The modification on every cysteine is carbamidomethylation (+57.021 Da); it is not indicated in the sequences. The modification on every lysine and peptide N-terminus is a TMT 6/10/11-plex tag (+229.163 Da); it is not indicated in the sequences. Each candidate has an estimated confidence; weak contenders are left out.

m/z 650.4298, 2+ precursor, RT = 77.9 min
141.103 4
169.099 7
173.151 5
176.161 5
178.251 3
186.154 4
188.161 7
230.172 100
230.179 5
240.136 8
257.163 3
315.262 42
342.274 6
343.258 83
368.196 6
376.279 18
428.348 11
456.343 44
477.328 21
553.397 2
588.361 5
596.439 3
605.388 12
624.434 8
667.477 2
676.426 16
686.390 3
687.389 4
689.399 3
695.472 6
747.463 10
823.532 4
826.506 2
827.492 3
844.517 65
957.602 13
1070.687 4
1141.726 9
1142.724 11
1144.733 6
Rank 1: LLPAAQTK [high]
Mods: only the fixed ones
Molecular formula: C54[13C]8H108N12[15N]2O15
Precursor mass error: +9.4 ppm
Intensity explained: 87%
Source protein: Septum site-determining protein MinD (Dhaf_4346, B8FUT1)
Protein's organism: Desulfitobacterium hafniense
Observed mass: 1298.845 Da
Specificity: one end was not made by the enzyme
Fragment matches: 141.10 is internal PA-CO, 169.10 is internal PA, 230.17 is tag ion, 240.14 is internal PAA, 315.26 is a1, 343.26 is b1, 368.20 is internal PAAQ, 376.28 is y1, 428.35 is a2, 456.34 is b2, 477.33 is y2, 553.40 is b3, 588.36 is y3-NH3, 596.44 is a4, 605.39 is y3, 624.43 is b4, 667.48 is a5, 676.43 is y4, 695.47 is b5, 747.46 is y5, 823.53 is b6, 826.51 is y6-H2O, 827.49 is y6-NH3, 844.52 is y6, 957.60 is y7

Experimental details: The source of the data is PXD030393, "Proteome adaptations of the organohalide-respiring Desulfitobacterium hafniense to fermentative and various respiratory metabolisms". This sample is of Desulfitobacterium hafniense DCB-2 origin. The sample: strain: DCB-2; material: cells; extract: OFF-Gel peptide fraction; fraction: 12. Digest: trypsin. Run on Orbitrap Fusion Lumos, fragmented with HCD.